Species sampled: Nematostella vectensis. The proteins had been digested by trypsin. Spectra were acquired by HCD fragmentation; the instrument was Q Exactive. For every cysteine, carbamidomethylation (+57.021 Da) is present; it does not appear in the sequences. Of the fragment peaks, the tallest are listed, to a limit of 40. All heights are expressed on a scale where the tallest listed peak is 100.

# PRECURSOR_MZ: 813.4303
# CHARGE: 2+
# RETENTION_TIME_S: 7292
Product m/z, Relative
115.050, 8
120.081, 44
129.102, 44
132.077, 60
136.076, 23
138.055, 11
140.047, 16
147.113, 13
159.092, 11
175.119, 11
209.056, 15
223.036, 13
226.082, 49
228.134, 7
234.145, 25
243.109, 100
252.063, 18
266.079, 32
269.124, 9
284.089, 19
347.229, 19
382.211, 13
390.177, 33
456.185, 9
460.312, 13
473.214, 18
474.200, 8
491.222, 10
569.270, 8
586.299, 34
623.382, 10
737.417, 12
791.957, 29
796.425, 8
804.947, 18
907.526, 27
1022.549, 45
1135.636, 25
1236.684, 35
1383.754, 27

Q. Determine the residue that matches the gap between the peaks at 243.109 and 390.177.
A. They sit 147.068 apart, and that matches phenylalanine (F) (residue mass 147.068).

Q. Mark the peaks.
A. [(147.113, "y1"), (234.145, "y2"), (347.229, "y3"), (460.312, "y4"), (623.382, "y5"), (737.417, "y6"), (907.526, "y8"), (1022.549, "y9"), (1135.636, "y10"), (1236.684, "y11"), (1383.754, "y12"), (243.109, "b2"), (390.177, "b3"), (491.222, "b4"), (129.102, "y1-H2O"), (226.082, "b2-NH3"), (473.214, "b4-H2O"), (474.200, "b4-NH3"), (586.299, "b5-H2O"), (228.134, "int(LN)"), (120.081, "immonium F"), (136.076, "immonium Y")]

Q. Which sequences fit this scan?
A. NQFTIDGLNYLLSK, 99%